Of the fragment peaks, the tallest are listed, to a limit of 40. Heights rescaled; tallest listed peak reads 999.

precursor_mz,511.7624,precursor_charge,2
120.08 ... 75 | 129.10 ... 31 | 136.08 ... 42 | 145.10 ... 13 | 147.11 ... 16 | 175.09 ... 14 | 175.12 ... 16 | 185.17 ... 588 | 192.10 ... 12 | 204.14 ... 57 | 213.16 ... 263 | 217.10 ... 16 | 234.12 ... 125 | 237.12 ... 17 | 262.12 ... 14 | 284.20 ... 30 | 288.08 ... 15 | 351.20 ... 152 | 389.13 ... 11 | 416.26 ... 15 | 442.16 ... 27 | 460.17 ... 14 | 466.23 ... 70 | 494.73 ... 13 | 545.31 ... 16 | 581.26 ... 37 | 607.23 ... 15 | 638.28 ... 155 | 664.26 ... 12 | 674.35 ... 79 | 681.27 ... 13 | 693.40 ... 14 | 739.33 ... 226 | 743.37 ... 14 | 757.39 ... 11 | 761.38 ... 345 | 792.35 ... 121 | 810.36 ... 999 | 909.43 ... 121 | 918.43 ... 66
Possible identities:
1. LVATGDDFGK (99%)
Calculated monoisotopic mass: 1021.5080 Da; Backbone bonds with an ion: 9 of 9; Observed mass: 1021.510 Da
What each peak is: 120.08 = imm F; 129.10 = y1-H2O; 147.11 = y1; 185.17 = a2; 204.14 = y2; 213.16 = b2; 284.20 = b3; 288.08 = int. GDD; 351.20 = y3; 389.13 = int. TGDD; 466.23 = y4; 581.26 = y5; 638.28 = y6; 739.33 = y7; 792.35 = y8-H2O; 810.36 = y8; 909.43 = y9

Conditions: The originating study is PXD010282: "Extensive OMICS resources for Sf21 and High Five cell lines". The study covers Spodoptera frugiperda and Trichoplusia ni. Experimental condition: strain: High Five; material: cells; extract: tryptic peptides, high pH reversed-phase prefractionated; method: MaxQuant Andromeda peak list, HCD FTMS. Protein digestion was performed with trypsin. Multiply charged fragments may be listed at their singly charged m/z, since the data were charge-deconvoluted.